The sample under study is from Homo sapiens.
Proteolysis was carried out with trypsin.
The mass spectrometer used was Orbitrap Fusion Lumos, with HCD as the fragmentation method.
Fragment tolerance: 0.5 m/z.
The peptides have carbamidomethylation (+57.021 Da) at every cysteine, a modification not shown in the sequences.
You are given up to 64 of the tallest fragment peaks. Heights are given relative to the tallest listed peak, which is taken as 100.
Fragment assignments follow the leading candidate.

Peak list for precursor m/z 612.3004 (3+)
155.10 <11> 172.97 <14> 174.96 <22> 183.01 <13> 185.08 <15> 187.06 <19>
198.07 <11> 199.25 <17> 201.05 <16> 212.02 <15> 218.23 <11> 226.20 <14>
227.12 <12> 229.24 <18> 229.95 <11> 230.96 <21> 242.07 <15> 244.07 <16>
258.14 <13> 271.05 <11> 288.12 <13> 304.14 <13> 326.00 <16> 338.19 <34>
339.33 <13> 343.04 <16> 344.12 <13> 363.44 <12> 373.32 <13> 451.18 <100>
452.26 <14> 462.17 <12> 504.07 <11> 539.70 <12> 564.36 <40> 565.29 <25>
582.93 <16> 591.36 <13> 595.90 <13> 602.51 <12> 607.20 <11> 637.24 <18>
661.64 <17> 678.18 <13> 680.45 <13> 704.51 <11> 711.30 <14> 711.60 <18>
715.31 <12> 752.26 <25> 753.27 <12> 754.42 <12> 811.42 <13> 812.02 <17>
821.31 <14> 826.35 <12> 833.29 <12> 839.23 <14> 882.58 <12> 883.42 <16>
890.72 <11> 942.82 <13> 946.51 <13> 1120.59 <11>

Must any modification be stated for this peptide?
No.

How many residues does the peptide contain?
Its length is 15 residues.

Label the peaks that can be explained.
y3 2+ (226.20), y2 (288.12), b3 (343.04), y3 (451.18), y3 iso1 (452.26), a4 (462.17), y4 (564.36), b5 (637.24), y5 (711.30), b6 (752.26), b6 iso1 (753.27), y13 2+ (811.42), b7-H2O (821.31), b7 (839.23)

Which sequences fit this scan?
GREFFDSNGNFLYRI
Certainty: very high

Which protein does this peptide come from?
Neugrin (NGRN, Q9NPE2), residues 277 to 291.

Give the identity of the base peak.
That peak, m/z 451.18, is y3: the last 3 residues (YRI), charge 1+.

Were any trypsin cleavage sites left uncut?
2, after R2 and R14.